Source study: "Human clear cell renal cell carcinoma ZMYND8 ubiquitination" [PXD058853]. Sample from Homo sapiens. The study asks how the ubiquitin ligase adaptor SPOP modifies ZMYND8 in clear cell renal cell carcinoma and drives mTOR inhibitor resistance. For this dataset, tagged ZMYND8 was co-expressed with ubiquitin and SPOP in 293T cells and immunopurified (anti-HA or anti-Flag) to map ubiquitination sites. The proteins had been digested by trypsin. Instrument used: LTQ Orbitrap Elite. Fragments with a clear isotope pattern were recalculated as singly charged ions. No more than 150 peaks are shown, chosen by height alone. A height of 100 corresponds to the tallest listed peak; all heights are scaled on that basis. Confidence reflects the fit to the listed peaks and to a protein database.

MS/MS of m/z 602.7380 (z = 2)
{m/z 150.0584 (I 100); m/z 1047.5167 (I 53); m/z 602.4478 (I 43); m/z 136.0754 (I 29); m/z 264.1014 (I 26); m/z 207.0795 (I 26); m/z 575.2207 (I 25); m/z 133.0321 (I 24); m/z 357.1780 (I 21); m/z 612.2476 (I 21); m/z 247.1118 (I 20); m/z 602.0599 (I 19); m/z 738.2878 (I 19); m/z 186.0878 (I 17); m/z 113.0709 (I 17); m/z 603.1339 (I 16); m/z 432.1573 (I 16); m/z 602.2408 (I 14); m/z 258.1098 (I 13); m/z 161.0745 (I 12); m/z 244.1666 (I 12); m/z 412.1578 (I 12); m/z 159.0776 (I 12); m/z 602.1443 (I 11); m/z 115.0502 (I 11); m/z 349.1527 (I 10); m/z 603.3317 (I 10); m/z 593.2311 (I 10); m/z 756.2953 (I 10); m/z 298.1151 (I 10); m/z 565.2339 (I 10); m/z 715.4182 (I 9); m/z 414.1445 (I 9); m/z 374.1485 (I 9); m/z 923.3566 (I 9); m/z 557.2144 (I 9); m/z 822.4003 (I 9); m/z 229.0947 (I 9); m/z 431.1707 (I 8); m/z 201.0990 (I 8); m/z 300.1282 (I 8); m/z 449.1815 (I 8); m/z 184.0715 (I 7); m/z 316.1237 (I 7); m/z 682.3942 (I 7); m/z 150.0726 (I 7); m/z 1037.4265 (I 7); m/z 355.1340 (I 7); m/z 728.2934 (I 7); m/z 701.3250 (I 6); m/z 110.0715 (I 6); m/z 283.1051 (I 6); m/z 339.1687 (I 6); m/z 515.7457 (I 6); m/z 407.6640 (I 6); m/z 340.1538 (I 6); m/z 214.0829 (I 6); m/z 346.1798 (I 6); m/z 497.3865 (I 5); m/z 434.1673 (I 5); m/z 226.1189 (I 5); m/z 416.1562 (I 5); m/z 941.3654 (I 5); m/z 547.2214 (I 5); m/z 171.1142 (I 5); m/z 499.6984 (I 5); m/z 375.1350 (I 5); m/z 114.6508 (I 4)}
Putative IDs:
* GGGGSGGYYGQGGM (99%)
Formula: C49H69N15O19S
Monoisotopic mass: 1203.4615 Da
Precursor error: -0.0 ppm
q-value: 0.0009
Species: Homo sapiens
Observed mass: 1203.461 Da
Cleavage: one end was not made by the enzyme
Order not shown by the fragments: G6-Y8, G10-Q11
Marked peaks: b2 (115.0502), imm(Y) (136.0754), y1 (150.0584), GQ internal (186.0878), a4 (201.0990), y2 (207.0795), b4 (229.0947), y3 (264.1014), b5-H2O (298.1151), GQGG internal (300.1282), b5 (316.1237), YGQ internal (349.1527), b6-H2O (355.1340), y4-H2O (374.1485), y4-NH3 (375.1350), b7-H2O (412.1578), y5-NH3 (432.1573), y5 (449.1815), a8 (565.2339), b8-H2O (575.2207), b8 (593.2311), y6 (612.2476), b9-H2O (738.2878), b9 (756.2953), b11-H2O (923.3566)